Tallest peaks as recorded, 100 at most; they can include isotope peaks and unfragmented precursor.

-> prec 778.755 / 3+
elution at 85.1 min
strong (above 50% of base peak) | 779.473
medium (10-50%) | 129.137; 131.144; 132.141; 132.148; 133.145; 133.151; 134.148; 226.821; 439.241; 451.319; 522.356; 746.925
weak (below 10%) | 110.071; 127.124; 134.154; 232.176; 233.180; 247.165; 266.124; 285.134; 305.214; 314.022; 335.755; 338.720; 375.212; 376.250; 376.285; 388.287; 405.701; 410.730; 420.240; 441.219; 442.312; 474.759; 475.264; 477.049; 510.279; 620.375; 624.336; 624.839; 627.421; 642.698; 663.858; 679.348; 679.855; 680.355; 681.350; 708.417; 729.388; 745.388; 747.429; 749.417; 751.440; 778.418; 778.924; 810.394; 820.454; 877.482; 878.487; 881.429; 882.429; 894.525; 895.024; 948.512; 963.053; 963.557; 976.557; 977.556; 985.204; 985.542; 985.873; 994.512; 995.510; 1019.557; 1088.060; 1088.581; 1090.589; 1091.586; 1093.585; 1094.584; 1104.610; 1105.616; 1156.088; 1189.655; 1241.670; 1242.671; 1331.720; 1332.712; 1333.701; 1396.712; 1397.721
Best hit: [+304.2071]-DFNEALVHQVVVAYAAGAR - very high
Mods: a TMTpro tag on the N-terminus
Formula: C99[13C]7H165N27[15N]2O30
Backbone bonds with an ion: 10 of 18
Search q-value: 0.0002
Precursor neutral mass: 2333.243 Da
Stretches of unproven order: F2-N3, A13-R19
Fragment matches:
110.07 → H immonium
127.12 → reporter
129.14 → reporter
131.14 → reporter
132.14 → reporter
132.15 → reporter
133.15 → reporter
133.15 → reporter
134.15 → reporter
134.15 → reporter
305.21 → cleaved tag
420.24 → b1
439.24 → y9++
679.35 → y7
679.86 → b9++
680.36 → b9++ isotope
681.35 → b3
729.39 → b10++
810.39 → b4
877.48 → y9
878.49 → y9 isotope
881.43 → b5
882.43 → b5 isotope
976.56 → y10
977.56 → y10 isotope
994.51 → b6
995.51 → b6 isotope
1093.59 → b7
1094.58 → b7 isotope
1104.61 → y11
1105.62 → y11 isotope
1241.67 → y12
1242.67 → y12 isotope

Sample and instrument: Peptides were generated by digestion with trypsin. The spectra were recorded on Orbitrap Fusion Lumos.